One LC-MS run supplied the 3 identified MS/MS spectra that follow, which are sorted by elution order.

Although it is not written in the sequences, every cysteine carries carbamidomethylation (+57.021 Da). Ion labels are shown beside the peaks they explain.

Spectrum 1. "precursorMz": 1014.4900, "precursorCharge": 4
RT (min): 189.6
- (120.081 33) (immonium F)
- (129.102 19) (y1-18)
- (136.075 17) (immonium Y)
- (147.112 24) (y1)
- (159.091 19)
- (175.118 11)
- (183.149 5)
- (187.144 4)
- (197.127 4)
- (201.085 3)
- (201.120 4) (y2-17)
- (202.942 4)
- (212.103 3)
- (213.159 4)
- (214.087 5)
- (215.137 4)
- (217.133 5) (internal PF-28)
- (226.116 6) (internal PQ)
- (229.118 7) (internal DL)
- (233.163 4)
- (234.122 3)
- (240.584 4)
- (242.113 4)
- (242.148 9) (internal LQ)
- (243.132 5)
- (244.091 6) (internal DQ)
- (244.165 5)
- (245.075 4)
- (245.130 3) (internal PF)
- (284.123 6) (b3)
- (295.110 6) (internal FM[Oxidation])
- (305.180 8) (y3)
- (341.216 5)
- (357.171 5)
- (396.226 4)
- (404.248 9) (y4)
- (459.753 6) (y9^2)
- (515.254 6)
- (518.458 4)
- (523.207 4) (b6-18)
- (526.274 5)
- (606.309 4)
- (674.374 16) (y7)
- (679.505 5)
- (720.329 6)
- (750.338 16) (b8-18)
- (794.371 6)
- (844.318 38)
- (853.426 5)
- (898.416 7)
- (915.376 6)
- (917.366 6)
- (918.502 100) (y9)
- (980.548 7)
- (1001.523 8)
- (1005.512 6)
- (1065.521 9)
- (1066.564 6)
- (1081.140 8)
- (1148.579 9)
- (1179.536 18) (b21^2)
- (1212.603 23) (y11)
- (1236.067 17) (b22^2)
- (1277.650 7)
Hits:
1. EGPEGANLFIYHLPQEFGDQDLLQMFM[Oxidation]PFGNVVSAK, 0.90

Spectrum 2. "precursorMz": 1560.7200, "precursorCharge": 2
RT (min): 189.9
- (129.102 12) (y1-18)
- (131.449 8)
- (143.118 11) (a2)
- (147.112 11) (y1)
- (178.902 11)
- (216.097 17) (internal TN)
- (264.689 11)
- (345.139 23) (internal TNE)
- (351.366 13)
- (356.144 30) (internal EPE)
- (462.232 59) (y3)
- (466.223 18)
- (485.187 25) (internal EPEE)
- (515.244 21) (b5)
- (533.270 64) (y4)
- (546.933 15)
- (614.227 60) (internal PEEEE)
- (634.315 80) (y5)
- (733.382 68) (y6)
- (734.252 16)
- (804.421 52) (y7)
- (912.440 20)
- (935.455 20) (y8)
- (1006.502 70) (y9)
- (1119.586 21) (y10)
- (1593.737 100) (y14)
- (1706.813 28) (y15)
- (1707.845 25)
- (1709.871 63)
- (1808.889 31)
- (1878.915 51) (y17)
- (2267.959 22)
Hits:
1. AVTNEPEEEELATLSEEEIAMAVTAWEK picked at isotope +1, 0.85
2. AVTN[Deamidated]EPEEEELATLSEEEIAMAVTAWEK, 0.05

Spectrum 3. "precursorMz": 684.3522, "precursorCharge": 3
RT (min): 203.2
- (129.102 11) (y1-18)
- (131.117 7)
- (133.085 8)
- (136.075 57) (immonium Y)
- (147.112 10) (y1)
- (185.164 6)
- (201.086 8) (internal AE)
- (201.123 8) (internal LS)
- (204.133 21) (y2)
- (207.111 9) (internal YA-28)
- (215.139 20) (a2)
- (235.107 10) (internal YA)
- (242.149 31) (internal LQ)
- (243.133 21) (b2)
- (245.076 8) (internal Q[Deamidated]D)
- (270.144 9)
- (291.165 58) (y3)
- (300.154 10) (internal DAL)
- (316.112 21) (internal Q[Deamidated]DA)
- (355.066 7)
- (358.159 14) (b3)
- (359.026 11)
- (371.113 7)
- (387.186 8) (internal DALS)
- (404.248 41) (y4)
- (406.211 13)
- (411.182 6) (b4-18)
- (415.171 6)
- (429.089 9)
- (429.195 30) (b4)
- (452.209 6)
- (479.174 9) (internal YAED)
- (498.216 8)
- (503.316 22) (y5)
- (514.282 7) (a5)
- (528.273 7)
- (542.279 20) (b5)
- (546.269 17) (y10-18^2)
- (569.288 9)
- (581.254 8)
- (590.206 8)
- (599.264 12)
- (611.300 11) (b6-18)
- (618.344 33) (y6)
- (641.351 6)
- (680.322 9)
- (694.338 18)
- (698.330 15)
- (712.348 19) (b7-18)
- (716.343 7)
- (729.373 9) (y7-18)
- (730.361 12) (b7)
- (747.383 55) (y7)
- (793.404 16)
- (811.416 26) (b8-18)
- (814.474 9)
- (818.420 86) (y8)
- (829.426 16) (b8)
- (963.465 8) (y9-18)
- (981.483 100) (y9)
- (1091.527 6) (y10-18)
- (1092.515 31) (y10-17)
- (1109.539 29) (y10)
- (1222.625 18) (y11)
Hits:
1. IQ[Deamidated]DALSTVLQYAEDVLSGK, 0.99

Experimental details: Biological source: Homo sapiens. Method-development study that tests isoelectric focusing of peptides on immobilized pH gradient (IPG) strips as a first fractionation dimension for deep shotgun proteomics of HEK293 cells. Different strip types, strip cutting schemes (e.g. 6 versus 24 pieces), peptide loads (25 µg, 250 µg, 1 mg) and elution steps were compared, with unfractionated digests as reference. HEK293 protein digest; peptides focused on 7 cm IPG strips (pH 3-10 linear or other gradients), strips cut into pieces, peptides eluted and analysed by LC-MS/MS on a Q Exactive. Conditions of this sample: run type: fraction series; strain: HEK293; material: cells; dose: 1 mg peptide; fraction: 01. The proteins were cleaved with trypsin. Ions fragmented via HCD.